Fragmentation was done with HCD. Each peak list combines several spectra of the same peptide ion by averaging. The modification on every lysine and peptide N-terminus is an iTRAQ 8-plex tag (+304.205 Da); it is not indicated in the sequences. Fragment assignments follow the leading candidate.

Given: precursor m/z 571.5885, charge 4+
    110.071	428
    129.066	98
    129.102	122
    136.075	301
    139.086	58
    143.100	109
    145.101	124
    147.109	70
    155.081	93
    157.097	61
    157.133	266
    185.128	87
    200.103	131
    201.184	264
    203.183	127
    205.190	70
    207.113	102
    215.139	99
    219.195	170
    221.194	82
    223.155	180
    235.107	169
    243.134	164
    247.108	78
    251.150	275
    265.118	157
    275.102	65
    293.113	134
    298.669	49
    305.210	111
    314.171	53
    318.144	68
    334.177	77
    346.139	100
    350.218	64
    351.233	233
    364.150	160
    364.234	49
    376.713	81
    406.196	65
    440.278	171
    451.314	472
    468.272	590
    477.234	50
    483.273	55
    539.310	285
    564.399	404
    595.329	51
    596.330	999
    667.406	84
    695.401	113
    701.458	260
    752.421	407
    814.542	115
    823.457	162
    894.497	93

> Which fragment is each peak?
451.31 y1+ +K | 564.40 y2+ +L | 701.46 y3+ +H | 351.23 y3++ | 814.54 y4+ +L | 305.21 y5+++ +V | 468.27 b1+ +Y | 539.31 b2+ +A | 596.33 b3+ +G | 695.40 b4+ +V | 752.42 b5+ +G | 823.46 b6+ +A | 894.50 b7+ +A | 440.28 a1+ | 667.41 a4+ | 129.07 AG internal | 129.10 GV-CO internal | 157.10 GV internal | 157.13 AI-CO internal | 185.13 AI internal | 200.10 GAA internal | 207.11 YA-CO internal | 215.14 IE-CO internal | 223.16 LH-CO internal | 235.11 YA internal | 243.13 IE internal | 251.15 LH internal | 265.12 EY-CO internal | 275.10 EY-H2O internal | 293.11 EY internal | 314.17 AIE internal | 334.18 YAV internal | 346.14 EYA-H2O internal | 350.22 VLH internal | 364.15 EYA internal | 364.23 LHL internal | 406.20 IEY internal | 477.23 AIEY internal | 110.07 immonium H | 136.08 immonium Y

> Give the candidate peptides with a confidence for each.
YAGVGAAIEYAVLHLK (confidence 99%)